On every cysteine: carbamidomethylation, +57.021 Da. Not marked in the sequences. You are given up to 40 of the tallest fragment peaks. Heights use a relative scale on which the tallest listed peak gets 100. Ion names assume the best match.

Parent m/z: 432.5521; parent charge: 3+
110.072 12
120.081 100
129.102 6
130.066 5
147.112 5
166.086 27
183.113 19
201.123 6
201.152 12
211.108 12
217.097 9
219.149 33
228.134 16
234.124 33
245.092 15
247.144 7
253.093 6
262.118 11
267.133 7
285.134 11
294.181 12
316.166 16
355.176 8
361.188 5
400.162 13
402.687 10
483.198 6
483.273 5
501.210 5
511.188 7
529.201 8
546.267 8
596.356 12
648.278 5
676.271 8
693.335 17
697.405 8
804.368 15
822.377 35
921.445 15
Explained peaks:
110.072: imm H
120.081: imm F
129.102: y1-18
147.112: y1
211.108: b2-17
219.149: internal FV-28
228.134: b2
234.124: internal NF-28
247.144: internal FV
253.093: internal DH
262.118: internal NF
285.134: internal HF
294.181: y2
361.188: internal NFV
400.162: internal FDH
402.687: y6-18^2
529.201: internal EFDH
546.267: y4
693.335: y5
804.368: y6-18
822.377: y6
921.445: y7
Leading candidate: LNFVEFDHFK
Probability correct: 0.99
Formula: C63H86N14O16
Monoisotopic mass: 1294.6346 Da
Error: -0.1 ppm
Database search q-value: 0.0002
Protein's organism: Tenebrio molitor
Measured neutral mass: 1294.634 Da

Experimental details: The specimen is from Tenebrio molitor. The sample: material: ovary; time: 1 days post-eclosion. Protein digestion was performed with trypsin. Instrument: Q Exactive HF; fragmentation: HCD.